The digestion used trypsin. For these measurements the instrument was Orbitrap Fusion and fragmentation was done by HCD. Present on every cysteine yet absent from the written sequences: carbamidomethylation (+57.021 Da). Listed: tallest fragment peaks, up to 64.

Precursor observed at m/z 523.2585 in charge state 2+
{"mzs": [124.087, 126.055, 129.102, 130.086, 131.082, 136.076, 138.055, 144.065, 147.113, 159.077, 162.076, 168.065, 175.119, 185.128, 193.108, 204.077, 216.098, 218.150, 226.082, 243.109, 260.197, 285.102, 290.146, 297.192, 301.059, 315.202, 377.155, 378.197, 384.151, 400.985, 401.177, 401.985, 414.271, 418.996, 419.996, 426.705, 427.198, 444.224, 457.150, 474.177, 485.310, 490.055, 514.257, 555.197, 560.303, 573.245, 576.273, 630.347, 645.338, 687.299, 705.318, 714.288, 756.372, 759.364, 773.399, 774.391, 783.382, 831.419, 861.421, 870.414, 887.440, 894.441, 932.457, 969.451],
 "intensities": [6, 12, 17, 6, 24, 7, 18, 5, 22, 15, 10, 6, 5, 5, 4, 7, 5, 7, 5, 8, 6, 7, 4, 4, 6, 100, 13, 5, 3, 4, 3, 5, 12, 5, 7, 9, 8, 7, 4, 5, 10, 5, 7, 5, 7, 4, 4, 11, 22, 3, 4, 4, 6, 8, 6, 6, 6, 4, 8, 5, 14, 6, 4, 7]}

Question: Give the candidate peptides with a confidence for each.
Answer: SANQCAVPAK
Match confidence: very high

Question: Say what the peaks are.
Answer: [(147.113, "y1+"), (218.150, "y2+"), (315.202, "y3+"), (414.271, "y4+"), (485.310, "y5+"), (645.338, "y6+"), (773.399, "y7+"), (887.440, "y8+"), (444.224, "y8++"), (159.077, "b2+"), (401.177, "b4+"), (129.102, "y1-H2O+"), (130.086, "y1-NH3+"), (297.192, "y3-H2O+"), (756.372, "y7-NH3+"), (870.414, "y8-NH3+"), (384.151, "b4-NH3+"), (714.288, "b7-NH3+"), (131.082, "a2+"), (514.257, "precursor-H2O++"), (243.109, "int. NQ"), (474.177, "int. ANQC")]

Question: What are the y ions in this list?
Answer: y1, y2, y3, y4, y5, y6, y7 and y8.

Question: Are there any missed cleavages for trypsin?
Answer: No site was missed.

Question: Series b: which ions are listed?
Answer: b2 and b4.